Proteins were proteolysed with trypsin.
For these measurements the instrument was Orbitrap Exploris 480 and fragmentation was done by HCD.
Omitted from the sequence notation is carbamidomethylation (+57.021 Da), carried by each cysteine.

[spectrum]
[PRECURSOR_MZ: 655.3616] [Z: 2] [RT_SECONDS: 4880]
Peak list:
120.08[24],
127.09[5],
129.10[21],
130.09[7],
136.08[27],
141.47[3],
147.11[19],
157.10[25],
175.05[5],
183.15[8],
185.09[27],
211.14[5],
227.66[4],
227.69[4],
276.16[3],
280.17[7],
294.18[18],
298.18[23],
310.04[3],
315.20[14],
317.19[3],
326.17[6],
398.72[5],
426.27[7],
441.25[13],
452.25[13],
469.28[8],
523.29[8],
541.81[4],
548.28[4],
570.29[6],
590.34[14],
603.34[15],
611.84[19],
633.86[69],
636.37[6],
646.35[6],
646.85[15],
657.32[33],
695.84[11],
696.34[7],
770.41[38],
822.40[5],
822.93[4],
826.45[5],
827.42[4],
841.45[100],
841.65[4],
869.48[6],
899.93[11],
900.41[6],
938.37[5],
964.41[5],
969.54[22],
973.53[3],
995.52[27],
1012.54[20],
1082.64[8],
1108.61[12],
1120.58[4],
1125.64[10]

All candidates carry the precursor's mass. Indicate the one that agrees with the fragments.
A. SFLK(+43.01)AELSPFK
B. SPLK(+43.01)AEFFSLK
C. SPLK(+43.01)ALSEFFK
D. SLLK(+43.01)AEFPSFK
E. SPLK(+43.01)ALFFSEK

The answer is C, SPLK(+43.01)ALSEFFK. Looking at matched b and y ions, we get 3 for A, 9 for B, 14 for C, 3 for D and 10 for E.

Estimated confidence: 90%
Annotated peaks: 147.11 [y1], 294.18 [y2], 441.25 [y3], 570.29 [y4], 657.32 [y5], 770.41 [y6], 841.45 [y7], 1012.54 [y8], 1125.64 [y9], 611.84 [y10++], 185.09 [b2], 298.18 [b3], 469.28 [b4], 869.48 [b8], 129.10 [y1-H2O], 130.09 [y1-NH3], 995.52 [y8-NH3], 1108.61 [y9-NH3], 603.34 [y10-NH3++], 280.17 [b3-H2O], 452.25 [b4-NH3], 523.29 [b5-NH3], 636.37 [b6-NH3], 157.10 [a2], 646.35 [prec-H2O++], 646.85 [prec-NH3++], 183.15 [internal PL-CO], 211.14 [internal PL], 120.08 [immonium F]